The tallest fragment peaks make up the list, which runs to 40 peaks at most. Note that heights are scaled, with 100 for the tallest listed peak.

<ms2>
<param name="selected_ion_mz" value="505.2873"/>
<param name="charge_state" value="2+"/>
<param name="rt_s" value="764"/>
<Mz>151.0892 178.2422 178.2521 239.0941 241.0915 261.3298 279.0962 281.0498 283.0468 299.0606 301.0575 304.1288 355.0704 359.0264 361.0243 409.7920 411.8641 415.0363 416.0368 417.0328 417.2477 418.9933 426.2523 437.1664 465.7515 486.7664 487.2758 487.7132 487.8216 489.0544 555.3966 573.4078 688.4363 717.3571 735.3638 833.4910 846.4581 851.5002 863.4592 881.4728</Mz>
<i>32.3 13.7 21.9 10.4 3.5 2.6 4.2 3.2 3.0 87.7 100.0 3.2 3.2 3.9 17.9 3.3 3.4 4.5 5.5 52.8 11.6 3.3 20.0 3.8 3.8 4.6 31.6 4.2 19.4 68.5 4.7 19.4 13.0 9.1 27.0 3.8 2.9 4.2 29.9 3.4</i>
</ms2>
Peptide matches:
1) GTYDAKVKK: very strong
Modifications: none
Chemical formula: C45H76N12O14
Intensity explained: 22%
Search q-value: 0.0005
Protein: Tubulin polymerization-promoting protein family member 3 (TPPP3, Q9BW30)
Taxon: Homo sapiens
Measured neutral mass: 1008.560 Da
Stretches of unproven order: G1-T2, A5-V7
Explained peaks: {"y(5)": 573.41, "y(6)": 688.44, "y(7)": 851.50, "y(7) 2+": 426.25, "b(4)": 437.17, "b(7)": 735.36, "b(8)": 863.46, "y(7)-H2O": 833.49, "y(7)-H2O 2+": 417.25, "b(3)-H2O": 304.13, "b(7)-H2O": 717.36}

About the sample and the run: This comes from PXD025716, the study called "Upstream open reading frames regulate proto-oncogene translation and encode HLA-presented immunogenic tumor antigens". Organism(s): Homo sapiens. Sample details: material: CD34-enriched hematopoietic progenitor cells from mobilized blood; clinical group: benign (no hematological malignancy); extract: HLA class I peptides (W6/32 immunoaffinity); method: nano-LC-MS/MS, Orbitrap Fusion Lumos, CID, positive. Data were acquired on peptides that had not been treated with a protease. Ions fragmented via CID.